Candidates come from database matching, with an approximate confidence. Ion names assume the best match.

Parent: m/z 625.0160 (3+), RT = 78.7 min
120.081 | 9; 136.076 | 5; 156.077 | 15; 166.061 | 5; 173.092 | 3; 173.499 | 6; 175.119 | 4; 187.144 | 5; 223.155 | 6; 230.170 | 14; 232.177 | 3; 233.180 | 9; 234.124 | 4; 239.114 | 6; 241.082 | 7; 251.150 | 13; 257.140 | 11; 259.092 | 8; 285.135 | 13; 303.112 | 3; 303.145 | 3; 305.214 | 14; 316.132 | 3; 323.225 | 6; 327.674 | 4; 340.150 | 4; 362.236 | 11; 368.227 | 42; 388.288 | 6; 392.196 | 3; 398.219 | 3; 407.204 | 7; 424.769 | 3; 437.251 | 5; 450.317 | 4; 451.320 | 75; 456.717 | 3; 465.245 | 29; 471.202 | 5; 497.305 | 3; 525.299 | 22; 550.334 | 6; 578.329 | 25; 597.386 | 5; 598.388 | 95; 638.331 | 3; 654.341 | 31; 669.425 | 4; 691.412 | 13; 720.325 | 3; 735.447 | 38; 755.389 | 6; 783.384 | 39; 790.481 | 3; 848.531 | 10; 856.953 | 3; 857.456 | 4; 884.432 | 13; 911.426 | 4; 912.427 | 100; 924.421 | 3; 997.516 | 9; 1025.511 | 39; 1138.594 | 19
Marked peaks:
mz,ion
451.320,y1
598.388,y2
735.447,y3
368.227,y3(2+)
848.531,y4
424.769,y4(2+)
362.236,b1
525.299,b2
654.341,b3
783.384,b4
912.427,b5
1025.511,b6
1138.594,b7
638.331,b8(2+)
497.305,a2
755.389,a4
884.432,a5
997.516,a6
223.155,int. LH-CO
241.082,int. EE-H2O
251.150,int. LH
257.140,int. HF-CO
259.092,int. EE
285.135,int. HF
398.219,int. LHF
120.081,immonium F
136.076,immonium Y
305.214,whole tag
Rank 1: [+304.2071]-GYEEEILHFK[+304.2071]
Reliability: very strong
Formula: C75[13C]14H135N15[15N]4O24 | Monoisotopic mass: 1872.0278 Da | Mass error: -0.9 ppm | Bond coverage: 9 of 9 | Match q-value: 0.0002 | From protein: DNA repair protein RAD50 (Rad50, Q9JIL8) | Location: 1080-1089 | Organism: Rattus norvegicus | Observed mass: 1872.026 Da | Residues the ladder does not order: none

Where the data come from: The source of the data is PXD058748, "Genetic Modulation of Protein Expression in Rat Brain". Organism(s): Rattus norvegicus. Recorded for this sample: material: whole brain. For digestion, trypsin was used. The peptide ions were fragmented by HCD; the mass spectrometer was Orbitrap Fusion.